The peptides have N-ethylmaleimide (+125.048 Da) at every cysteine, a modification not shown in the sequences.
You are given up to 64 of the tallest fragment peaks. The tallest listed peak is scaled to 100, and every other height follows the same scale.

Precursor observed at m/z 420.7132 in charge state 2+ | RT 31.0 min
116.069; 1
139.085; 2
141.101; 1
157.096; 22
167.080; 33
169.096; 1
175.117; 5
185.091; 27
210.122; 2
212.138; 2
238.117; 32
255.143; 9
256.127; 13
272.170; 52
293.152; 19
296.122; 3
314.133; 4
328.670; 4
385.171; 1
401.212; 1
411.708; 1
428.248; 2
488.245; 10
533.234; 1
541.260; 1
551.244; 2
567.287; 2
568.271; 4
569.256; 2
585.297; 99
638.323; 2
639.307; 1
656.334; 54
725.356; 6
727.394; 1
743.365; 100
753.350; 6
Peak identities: 175.117 -> y_1 | 272.170 -> y_2 | 401.212 -> y_3 | 488.245 -> y_4 | 585.297 -> y_5 | 293.152 -> y_5^2 | 656.334 -> y_6 | 328.670 -> y_6^2 | 743.365 -> y_7 | 185.091 -> b_2 | 256.127 -> b_3 | 569.256 -> b_6 | 255.143 -> y_2-NH3 | 567.287 -> y_5-H2O | 568.271 -> y_5-NH3 | 638.323 -> y_6-H2O | 639.307 -> y_6-NH3 | 725.356 -> y_7-H2O | 167.080 -> b_2-H2O | 238.117 -> b_3-H2O | 551.244 -> b_6-H2O | 157.096 -> a_2 | 541.260 -> a_6 | 411.708 -> precursor-H2O^2 | 141.101 -> internal AP-CO | 169.096 -> internal AP | 296.122 -> internal PSE-H2O | 314.133 -> internal PSE | 385.171 -> internal APSE
Plausible peptides: {"PSAPSEPR": "99%"}
Modified residues: none
Precursor error: -2.2 ppm
Bonds covered: 7 of 7
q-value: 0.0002
Specificity: one end was not made by the enzyme
Order not shown by the fragments: none

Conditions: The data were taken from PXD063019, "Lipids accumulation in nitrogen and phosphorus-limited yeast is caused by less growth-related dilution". Organisms in this study: Yarrowia lipolytica and Rhodotorula toruloides. Enzymatic digestion was performed using trypsin. The data were collected using HCD fragmentation.